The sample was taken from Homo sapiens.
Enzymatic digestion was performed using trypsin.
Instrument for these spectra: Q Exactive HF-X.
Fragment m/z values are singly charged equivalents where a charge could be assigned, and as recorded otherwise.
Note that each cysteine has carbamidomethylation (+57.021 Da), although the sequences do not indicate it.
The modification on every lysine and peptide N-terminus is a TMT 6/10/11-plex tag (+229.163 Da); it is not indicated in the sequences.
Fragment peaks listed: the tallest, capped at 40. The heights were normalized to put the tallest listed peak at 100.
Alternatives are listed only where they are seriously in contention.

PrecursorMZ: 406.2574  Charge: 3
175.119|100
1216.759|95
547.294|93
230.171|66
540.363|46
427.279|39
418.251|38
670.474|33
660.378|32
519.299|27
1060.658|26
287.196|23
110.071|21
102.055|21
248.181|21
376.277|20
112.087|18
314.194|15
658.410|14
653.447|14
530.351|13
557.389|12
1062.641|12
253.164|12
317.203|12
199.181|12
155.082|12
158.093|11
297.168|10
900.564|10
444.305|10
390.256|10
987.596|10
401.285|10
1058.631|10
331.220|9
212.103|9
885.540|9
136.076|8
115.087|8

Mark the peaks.
112.087	imm R-NH3
158.093	y(1)-NH3
175.119	y(1)
230.171	cleaved tag
331.220	b(1)
427.279	y(3)-NH3
444.305	b(2)
540.363	y(4)-NH3
557.389	y(4)
660.378	b(4)
1216.759	p

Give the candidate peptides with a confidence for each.
TLTDLRLR [probable, 95%]